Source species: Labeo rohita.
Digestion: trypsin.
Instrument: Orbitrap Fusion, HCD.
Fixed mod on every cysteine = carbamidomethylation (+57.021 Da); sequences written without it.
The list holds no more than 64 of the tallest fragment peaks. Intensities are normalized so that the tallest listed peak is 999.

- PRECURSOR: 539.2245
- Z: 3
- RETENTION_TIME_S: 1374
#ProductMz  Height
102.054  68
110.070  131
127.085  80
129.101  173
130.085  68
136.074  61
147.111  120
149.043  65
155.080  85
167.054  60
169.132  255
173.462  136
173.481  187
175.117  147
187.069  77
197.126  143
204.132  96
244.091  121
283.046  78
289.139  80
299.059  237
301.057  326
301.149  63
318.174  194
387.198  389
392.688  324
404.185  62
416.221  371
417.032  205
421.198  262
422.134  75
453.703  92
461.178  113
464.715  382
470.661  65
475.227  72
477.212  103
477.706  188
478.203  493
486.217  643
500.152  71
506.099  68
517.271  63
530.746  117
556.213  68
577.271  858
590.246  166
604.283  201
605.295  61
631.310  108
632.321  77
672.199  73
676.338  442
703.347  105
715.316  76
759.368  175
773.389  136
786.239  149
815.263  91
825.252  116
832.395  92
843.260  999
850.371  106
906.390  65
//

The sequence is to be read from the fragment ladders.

Precursor m/z 539.2245 at 3+ works out to 1614.652 Da neutral mass.

y series | from C-terminus | start H2O + H+ (19.018):
y1 147.111: +128.093 = K
y2 204.132: +57.021 = G
y3 318.174: +114.042 = N
y4 478.203: +160.029 = C(+57.02)
y5 577.271: +99.068 = V
y6 676.338: +99.067 = V
y7 773.389: +97.051 = P
Step from the final y ion to the whole peptide (MH+): 842.27 = an unresolved gap

b ladder as read from the N-terminus, with a proton (1.007) as the base:
b 500.152: +499.145 = an unresolved gap
b 672.199: +172.047 = possibly D + G
b 786.239: +114.040 = a gap consistent with N, or G + G
b 843.260: +57.021 = G

What the steps support is <499.145><172.047><114.040>GPVVCNGK; they leave the rest open.

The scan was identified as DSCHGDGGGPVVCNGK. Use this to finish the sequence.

499.145 Da is DSC[Carbamidomethyl]H, whose residues add up to 499.149.
172.047 Da is GD, whose residues add up to 172.048.
114.040 Da is GG, whose residues add up to 114.043.
Total: 1614.651 Da calculated, 1614.652 Da from the precursor.

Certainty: high
Assignments:
147.111  y1
204.132  y2
318.174  y3
478.203  y4
577.271  y5
289.139  y5^2
676.338  y6
773.389  y7
387.198  y7^2
500.152  b4
672.199  b6
786.239  b8
843.260  b9
422.134  b9^2
470.661  b10^2
129.101  y1-H2O
130.085  y1-NH3
301.149  y3-NH3
461.178  y4-NH3
825.252  b9-H2O
815.263  a9
127.085  int(GP-CO)
155.080  int(GP)
169.132  int(PV-CO)
197.126  int(PV)
110.070  immonium H